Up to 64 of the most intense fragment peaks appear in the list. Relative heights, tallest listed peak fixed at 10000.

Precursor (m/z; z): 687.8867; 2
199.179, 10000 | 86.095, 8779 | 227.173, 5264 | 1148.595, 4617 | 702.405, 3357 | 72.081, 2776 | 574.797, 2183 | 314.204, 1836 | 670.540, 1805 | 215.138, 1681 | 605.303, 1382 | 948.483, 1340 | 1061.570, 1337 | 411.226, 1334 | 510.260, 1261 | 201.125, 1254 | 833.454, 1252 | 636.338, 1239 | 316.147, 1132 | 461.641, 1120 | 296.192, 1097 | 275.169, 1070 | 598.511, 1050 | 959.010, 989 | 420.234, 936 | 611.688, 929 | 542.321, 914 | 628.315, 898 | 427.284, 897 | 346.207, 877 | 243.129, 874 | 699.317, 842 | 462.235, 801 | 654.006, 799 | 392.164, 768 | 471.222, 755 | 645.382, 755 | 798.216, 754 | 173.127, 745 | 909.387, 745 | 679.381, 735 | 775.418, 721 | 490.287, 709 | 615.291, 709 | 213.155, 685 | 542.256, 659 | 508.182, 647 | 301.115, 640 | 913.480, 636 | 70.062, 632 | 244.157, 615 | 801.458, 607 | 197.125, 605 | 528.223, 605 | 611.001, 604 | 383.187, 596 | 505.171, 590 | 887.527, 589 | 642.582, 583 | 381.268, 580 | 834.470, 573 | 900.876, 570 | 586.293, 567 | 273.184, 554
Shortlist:
#1 LISLDMGSLVAGAK (99%)
PTMs: none
Mass error: +0.0 ppm
Protein: Chaperone protein (L484_013650, W9QX74)
Measured neutral mass: 1373.759 Da
Order not shown by the fragments: S8-V10, G12-K14
Fragment ions:
72.081 imm V
86.095 imm L/I
199.179 a(2)
201.125 y(2)-NH3
227.173 b(2)
275.169 y(3)
296.192 b(3)-H2O
314.204 b(3)
316.147 internal SLD
346.207 y(4)
427.284 b(4)
542.321 b(5)
574.797 y(12) 2+
645.382 y(7)
679.381 prec-NH3 2+
702.405 y(8)
833.454 y(9)
948.483 y(10)
1061.570 y(11)
1148.595 y(12)

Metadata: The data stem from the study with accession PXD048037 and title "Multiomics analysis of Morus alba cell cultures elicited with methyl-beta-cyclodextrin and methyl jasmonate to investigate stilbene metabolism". This sample is of Morus alba origin. Experimental condition: material: suspension culture cells; extract: total protein, phenol extraction, tryptic digest. The peptides result from digestion with trypsin. Precursors were fragmented using CID; instrument: 6550 iFunnel Q-TOF LC/MS.